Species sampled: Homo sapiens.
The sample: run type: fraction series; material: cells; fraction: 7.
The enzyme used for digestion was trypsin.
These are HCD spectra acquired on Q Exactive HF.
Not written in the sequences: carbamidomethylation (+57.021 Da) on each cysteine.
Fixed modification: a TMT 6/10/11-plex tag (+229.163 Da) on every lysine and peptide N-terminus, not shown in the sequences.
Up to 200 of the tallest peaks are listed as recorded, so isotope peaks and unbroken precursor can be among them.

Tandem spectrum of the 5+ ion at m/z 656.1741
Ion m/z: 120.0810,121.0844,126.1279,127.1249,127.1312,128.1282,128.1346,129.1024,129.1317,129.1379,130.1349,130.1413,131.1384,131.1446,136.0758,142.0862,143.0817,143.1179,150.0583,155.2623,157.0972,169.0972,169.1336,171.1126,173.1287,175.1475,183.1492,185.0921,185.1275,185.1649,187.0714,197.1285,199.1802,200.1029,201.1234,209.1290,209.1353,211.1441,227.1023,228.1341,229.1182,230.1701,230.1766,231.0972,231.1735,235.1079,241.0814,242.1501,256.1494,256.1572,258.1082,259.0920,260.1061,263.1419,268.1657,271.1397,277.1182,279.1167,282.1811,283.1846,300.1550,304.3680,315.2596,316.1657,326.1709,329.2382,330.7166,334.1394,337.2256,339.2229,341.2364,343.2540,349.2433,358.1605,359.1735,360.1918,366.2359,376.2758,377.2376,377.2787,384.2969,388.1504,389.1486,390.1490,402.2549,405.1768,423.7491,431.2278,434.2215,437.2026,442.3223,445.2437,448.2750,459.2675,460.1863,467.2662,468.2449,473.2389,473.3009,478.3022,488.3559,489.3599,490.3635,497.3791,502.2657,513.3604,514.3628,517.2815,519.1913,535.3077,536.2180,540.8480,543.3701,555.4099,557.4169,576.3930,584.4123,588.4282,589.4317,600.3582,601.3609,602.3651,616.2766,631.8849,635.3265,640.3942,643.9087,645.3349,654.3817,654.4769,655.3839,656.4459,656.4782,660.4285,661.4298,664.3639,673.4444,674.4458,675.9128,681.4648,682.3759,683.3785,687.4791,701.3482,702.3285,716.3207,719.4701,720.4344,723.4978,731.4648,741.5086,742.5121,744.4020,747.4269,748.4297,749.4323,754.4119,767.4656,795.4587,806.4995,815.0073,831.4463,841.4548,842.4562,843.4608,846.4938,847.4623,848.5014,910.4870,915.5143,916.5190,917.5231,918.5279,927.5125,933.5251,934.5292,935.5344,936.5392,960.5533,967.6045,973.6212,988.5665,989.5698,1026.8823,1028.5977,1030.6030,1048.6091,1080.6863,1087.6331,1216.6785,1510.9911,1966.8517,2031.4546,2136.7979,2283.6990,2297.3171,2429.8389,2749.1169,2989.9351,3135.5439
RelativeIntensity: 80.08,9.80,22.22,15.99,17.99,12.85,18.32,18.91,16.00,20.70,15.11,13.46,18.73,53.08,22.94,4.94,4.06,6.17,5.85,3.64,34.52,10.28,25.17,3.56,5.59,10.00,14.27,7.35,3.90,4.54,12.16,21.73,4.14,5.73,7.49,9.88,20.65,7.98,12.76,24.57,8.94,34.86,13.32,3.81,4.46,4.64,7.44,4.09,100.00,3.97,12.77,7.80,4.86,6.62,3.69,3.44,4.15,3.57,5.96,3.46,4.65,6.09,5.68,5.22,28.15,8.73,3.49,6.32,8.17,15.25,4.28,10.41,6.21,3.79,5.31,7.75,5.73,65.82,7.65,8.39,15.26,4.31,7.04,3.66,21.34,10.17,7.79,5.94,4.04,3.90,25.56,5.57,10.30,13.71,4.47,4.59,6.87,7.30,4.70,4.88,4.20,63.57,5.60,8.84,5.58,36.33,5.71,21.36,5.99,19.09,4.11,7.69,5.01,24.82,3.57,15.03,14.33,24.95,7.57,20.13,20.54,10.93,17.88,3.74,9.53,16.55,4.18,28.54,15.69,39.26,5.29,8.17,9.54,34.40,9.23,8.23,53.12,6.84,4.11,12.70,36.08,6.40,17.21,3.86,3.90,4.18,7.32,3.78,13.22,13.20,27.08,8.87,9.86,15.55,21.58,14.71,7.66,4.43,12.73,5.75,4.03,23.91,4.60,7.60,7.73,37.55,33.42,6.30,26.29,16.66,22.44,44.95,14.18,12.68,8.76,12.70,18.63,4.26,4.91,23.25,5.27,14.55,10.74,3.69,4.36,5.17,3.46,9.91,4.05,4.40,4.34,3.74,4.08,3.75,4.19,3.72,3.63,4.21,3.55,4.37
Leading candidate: IVAFADAAVEPIDFPIAPVYAASMVLK
Assignment confidence: almost certain
Modifications: only the fixed ones
Monoisotopic mass: 3275.8285 Da
Precursor mass error: +1.7 ppm
Explained intensity: 38%
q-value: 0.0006
Protein's organism: Homo sapiens
Precursor neutral mass: 3275.834 Da
Fragment matches:
m/z 120.0810: imm(F)
m/z 376.2758: y1
m/z 489.3599: y2
m/z 131.1446: tag reporter
m/z 917.5231: b7
m/z 846.4938: b6
m/z 513.3604: b3
m/z 230.1701: whole tag
m/z 660.4285: b4
m/z 326.1709: internal-VEP
m/z 442.3223: b2
m/z 588.4282: y3
m/z 136.0758: imm(Y)
m/z 126.1279: tag reporter
m/z 129.1379: tag reporter
m/z 131.1384: tag reporter
m/z 128.1346: tag reporter
m/z 127.1312: tag reporter
m/z 129.1317: tag reporter
m/z 127.1249: tag reporter
m/z 654.3817: y10++
m/z 130.1349: tag reporter
m/z 988.5665: b8
m/z 918.5279: b7 isotope
m/z 130.1413: tag reporter
m/z 731.4648: b5
m/z 128.1282: tag reporter
m/z 258.1082: internal-ADA
m/z 989.5698: b8 isotope
m/z 343.2540: b1
m/z 405.1768: internal-AFAD
m/z 121.0844: imm(F) isotope
m/z 661.4298: b4 isotope
m/z 377.2787: y1 isotope
m/z 360.1918: internal-PVY
m/z 589.4317: y3 isotope
m/z 719.4701: y4
m/z 473.2389: internal-PIDF
m/z 683.3785: internal-PIDFPI
m/z 334.1394: internal-FAD
m/z 282.1811: internal-PIA
m/z 431.2278: internal-APVY
m/z 806.4995: y5
m/z 514.3628: b3 isotope
m/z 315.2596: a1
m/z 490.3635: y2 isotope
m/z 502.2657: internal-PVYAA
m/z 478.3022: internal-PIAPV
m/z 300.1550: internal-AVE
m/z 231.1735: whole tag isotope
m/z 1216.6785: b10
m/z 242.1501: internal-AAV
m/z 1087.6331: b9
m/z 268.1657: internal-APV